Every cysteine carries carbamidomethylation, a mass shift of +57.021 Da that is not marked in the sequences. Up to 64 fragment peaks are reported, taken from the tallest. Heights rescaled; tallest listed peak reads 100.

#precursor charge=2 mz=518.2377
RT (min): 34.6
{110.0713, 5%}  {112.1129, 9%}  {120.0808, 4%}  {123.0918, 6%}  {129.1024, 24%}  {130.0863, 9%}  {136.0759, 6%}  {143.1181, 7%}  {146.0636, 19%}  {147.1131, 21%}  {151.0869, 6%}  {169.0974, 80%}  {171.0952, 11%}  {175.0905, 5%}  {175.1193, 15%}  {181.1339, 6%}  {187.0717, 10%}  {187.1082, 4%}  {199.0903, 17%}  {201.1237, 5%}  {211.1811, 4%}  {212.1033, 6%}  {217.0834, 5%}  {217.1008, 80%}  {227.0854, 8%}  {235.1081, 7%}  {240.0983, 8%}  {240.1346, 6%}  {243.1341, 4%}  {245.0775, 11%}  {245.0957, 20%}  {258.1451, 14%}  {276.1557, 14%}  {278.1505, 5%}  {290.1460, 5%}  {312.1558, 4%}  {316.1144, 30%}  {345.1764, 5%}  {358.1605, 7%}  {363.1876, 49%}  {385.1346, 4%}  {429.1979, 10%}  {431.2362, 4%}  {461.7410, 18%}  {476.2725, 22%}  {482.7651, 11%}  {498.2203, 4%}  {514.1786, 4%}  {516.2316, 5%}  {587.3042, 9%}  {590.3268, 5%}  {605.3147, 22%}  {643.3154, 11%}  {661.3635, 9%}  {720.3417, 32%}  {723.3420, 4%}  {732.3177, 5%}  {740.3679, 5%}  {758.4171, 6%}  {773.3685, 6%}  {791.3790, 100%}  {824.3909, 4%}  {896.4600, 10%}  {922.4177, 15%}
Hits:
1) (+42.01)-AMADELSEK, 99%
PTMs: acetylation on the N-terminus | Mass error: +1.8 ppm | Protein: Caveolin-1 (CAV1, Q03135) | Location: 31-39 | Organism: Homo sapiens | Neutral mass: 1034.461 Da | Residues whose order the peaks leave open: none
Ion assignments: 129.10 (y1-H2O) | 130.09 (y1-NH3) | 147.11 (y1) | 187.07 (internal AD) | 201.12 (internal LS) | 217.08 (internal SE) | 217.10 (a2) | 227.09 (b2-H2O) | 243.13 (internal EL) | 245.08 (internal DE) | 245.10 (b2) | 258.15 (y2-H2O) | 276.16 (y2) | 316.11 (internal ADE) | 345.18 (y3-H2O) | 358.16 (internal DEL) | 363.19 (y3) | 429.20 (internal ADEL) | 476.27 (y4) | 587.30 (y5-H2O) | 605.31 (y5) | 720.34 (y6) | 773.37 (y7-H2O) | 791.38 (y7) | 922.42 (y8)

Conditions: Sample: Homo sapiens. Sample details: clinical group: histologically normal; time: adult; material: lung; extract: SDS-PAGE gel protein fractionation; method: gel fractionation, LTQ Orbitrap Elite; fraction: 18. Digested with trypsin. Fragmented using HCD.